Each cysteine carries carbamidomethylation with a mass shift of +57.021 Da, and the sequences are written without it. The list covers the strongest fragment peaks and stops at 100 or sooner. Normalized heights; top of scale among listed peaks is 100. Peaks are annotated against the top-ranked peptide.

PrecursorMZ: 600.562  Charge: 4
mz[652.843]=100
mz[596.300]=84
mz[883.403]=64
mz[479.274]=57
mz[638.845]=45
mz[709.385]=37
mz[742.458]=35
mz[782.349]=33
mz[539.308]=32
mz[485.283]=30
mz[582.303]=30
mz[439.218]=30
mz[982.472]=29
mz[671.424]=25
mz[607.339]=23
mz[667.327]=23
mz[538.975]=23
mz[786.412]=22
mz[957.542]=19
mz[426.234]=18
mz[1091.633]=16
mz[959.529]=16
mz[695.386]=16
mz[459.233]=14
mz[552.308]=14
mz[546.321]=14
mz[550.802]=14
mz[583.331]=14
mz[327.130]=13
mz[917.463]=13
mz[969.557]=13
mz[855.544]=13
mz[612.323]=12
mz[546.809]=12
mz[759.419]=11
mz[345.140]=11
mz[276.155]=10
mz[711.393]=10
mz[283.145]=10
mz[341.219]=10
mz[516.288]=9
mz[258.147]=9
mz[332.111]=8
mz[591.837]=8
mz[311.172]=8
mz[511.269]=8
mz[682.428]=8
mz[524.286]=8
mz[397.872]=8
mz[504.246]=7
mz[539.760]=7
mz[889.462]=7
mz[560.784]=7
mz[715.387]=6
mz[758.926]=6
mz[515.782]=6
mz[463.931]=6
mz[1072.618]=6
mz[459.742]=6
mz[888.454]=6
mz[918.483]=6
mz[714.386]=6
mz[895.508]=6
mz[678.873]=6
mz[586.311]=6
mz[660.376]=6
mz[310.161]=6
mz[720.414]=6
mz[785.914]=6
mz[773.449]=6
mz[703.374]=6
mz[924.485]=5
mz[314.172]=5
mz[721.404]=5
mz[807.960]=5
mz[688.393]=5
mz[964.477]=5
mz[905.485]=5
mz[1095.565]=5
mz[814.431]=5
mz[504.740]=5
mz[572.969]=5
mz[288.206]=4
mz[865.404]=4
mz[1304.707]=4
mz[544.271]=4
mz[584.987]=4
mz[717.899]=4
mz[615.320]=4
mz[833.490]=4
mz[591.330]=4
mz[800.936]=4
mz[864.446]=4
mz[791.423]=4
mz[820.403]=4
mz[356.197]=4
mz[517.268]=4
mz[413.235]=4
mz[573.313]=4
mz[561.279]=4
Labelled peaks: y2 276.155, y3 439.218, y4 552.308, y5 667.327, y6 782.349, y7 883.403, y8 982.472, y9 1095.565, b3 314.172, b4 413.235, b6 682.428, b9(2+) 516.288, b10(2+) 596.300, b10(3+) 397.872, b11(2+) 652.843, b12(2+) 709.385, b13(2+) 758.926, b16(2+) 924.485, y2-H2O 258.147, y7-H2O 865.404, y8-H2O 964.477, y9-NH3(2+) 539.760, b14-NH3(2+) 800.936, int. TDD 332.111
Sequence: IAEVLRPHDCLIVTDDIYEK
Conf.: very high, 99%
Molecular formula: C106H171N27O34S
Calculated mass: 2398.2202 Da
Intensity explained: 38%
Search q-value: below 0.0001
Another precursor seems to contribute: ALPAAANVPVIAVTAHAGR (3+), giving y6 612.323, y7 711.393, y9 895.508, y11 1091.633

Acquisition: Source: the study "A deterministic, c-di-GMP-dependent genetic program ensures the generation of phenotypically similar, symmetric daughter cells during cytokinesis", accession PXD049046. In terms of species, the sample is from Myxococcus xanthus. Digestion enzyme: trypsin. Fragment spectra were generated by HCD and measured on Orbitrap Exploris 480.